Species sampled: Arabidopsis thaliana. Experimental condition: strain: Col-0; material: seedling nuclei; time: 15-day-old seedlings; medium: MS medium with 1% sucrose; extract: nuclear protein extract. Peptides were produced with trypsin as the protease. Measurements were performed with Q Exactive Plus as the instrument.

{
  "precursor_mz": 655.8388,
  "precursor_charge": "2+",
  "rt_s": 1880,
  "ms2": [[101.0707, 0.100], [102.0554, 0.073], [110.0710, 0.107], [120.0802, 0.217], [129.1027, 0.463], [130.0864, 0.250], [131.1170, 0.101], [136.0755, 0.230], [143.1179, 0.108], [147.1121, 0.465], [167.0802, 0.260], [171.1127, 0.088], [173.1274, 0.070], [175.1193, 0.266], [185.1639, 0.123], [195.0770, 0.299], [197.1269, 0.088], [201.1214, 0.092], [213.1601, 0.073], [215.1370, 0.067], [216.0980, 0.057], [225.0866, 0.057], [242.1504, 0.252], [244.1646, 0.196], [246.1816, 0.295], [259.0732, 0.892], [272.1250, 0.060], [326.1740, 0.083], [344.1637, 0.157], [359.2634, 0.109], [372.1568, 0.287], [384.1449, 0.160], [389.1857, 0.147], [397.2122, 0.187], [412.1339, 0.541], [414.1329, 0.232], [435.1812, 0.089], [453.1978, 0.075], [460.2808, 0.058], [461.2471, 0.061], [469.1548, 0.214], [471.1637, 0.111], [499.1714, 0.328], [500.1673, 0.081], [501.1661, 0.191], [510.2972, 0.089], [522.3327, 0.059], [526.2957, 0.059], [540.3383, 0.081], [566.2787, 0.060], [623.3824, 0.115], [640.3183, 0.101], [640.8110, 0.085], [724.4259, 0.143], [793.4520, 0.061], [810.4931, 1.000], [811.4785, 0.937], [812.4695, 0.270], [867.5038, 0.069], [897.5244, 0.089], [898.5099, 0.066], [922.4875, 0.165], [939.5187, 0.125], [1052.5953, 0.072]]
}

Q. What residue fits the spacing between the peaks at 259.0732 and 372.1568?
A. The two peaks differ by 113.0836; this matches leucine or isoleucine (L/I), residue mass 113.0841.

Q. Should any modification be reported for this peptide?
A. Yes. Present: cyclisation to pyroglutamate on the N-terminus and oxidation on M2.

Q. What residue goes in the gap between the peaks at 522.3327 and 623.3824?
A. The residue mass of threonine (T) is 101.0477, which matches the gap of 101.0497.

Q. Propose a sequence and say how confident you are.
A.
1) [Gln->pyro-Glu]-QM[Oxidation]LQSTTYIVK (prob. 0.99)

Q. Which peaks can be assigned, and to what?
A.
b2 259.0732
y1 147.1121
y1-H2O 129.1027
b2-CH4SO 195.0770
y2 246.1816
b3 372.1568
y1-NH3 130.0864
imm. Y 136.0755
y8-NH3 922.4875
a3 344.1637
internal-M[Oxidation]LQ 389.1857
y6 724.4259
y8 939.5187
y5 623.3824
y3 359.2634
imm. Q 101.0707
internal-STTY 453.1978
y9 1052.5953
y8-H2O²⁺ 461.2471
y7-H2O 793.4520
y4 522.3327

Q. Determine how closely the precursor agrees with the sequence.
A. With a calculated m/z of 655.8367, the error comes to +3.2 ppm.

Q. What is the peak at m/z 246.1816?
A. What appears at m/z 246.1816 is y2, namely the last 2 residues (VK), charge 1+.

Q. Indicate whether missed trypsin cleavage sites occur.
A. Zero missed sites.

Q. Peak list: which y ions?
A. y1, y2, y3, y4, y5, y6, y8 and y9.